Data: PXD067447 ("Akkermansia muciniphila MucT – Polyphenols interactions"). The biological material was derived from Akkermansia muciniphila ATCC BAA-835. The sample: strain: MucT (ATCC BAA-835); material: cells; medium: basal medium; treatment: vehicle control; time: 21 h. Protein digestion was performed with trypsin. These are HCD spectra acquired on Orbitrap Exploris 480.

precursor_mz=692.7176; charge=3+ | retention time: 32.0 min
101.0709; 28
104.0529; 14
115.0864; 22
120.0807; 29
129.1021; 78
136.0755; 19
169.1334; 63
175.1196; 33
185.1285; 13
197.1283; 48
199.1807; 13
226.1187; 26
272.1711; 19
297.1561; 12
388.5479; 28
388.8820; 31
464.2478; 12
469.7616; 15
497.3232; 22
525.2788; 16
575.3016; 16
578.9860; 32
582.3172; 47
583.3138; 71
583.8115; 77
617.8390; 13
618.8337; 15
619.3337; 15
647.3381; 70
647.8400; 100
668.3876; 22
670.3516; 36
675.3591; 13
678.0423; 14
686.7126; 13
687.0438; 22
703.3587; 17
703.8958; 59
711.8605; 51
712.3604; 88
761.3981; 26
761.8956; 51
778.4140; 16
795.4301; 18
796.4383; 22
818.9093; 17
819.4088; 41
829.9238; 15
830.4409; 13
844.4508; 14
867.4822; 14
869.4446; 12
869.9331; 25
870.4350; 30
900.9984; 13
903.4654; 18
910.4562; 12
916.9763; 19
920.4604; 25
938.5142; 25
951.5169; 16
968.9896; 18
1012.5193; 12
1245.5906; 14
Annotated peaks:
120.0807,Imm-F
175.1196,y1
199.1807,a2
578.9860,y15+++
670.3516,b6
686.7126,precursor-H2O+++
687.0438,precursor-NH3+++
703.8958,y12++
761.3981,y13++
761.8956,b14-H2O++
778.4140,y7-NH3
795.4301,y7
844.4508,b15++
900.9984,b16++
916.9763,y16-NH3++
951.5169,b17++
1012.5193,b9
Matches: {"LLDRGDWVGIRGTTFLTR": "probable, 90%"}
PTMs: none; Calculated monoisotopic mass: 2075.1276 Da; Bond coverage: 8 of 17; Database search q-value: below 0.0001; Protein match: Lysine--tRNA ligase (lysS, B2UQ97); Residues: 104-121; Organism: Akkermansia muciniphila; Measured neutral mass: 2075.131 Da; Residues whose order the peaks leave open: L1-D3, R4-G5, W7-G9, I10-R11, G12-F15